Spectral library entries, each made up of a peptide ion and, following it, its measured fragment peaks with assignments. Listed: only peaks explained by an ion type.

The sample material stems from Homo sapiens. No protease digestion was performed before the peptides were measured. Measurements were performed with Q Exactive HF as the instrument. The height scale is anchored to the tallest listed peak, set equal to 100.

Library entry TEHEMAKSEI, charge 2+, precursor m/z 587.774
1174.544 | 100% p; 944.454 | 75% y8; 1043.449 | 23% b9
699.279 | 11% b6; 807.394 | 11% y7; 497.201 | 8% b4
1025.438 | 8% b9-H2O; 827.375 | 8% b7; 678.351 | 8% y6
368.158 | 8% b3; 628.242 | 6% b5; 243.135 | 6% y2-H2O
914.407 | 6% b8; 1015.454 | 5% a9; 203.103 | 4% a2
110.072 | 4% Imm-H; 926.442 | 4% y8-H2O; 1073.497 | 3% y9
476.273 | 3% y4; 231.098 | 3% b2
P(correct): 0.99

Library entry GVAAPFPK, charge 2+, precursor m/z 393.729
129.103 | 100% a2; 244.166 | 76% y2; 630.363 | 65% y6
488.288 | 55% y4; 157.098 | 25% b2; 559.326 | 19% y5
228.135 | 14% b3; 120.081 | 9% Imm-F; 217.134 | 9% int(PF-CO)
226.156 | 8% y2-H2O; 240.135 | 8% int(AAP); 391.235 | 8% y3
245.129 | 6% int(PF); 147.113 | 6% y1; 115.087 | 5% int(AA-CO)
143.082 | 3% int(AA); 130.087 | 2% y1-NH3; 387.204 | 2% int(AAPF)
P(correct): 0.99